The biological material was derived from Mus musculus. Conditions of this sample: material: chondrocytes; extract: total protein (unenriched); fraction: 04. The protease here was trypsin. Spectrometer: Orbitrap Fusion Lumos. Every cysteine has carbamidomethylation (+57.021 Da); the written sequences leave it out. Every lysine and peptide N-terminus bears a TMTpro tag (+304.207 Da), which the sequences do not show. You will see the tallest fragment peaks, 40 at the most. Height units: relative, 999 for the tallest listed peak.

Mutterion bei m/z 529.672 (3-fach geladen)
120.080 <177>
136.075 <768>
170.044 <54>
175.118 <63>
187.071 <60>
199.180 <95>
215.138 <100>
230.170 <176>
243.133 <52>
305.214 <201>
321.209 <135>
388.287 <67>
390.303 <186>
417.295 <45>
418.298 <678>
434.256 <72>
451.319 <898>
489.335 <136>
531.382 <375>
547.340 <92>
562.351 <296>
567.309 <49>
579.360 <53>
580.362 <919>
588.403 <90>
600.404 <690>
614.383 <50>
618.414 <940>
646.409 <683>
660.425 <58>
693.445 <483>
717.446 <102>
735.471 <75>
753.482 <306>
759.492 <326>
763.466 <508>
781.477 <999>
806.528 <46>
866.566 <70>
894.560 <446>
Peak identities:
- y1, 451.319
- y2, 580.362
- y3, 693.445
- b1, 418.298
- b2, 531.382
- b5, 894.560
- y2-H2O, 562.351
- a1, 390.303
- a5, 866.566
- int LE-CO, 215.138
- int LE, 243.133
- imm. Y, 136.075
- intact tag, 305.214
Match: LLLSYLEK (confidence 0.80); else LLSLYLEK (confidence 0.20)
Precursor neutral mass: 1585.994 Da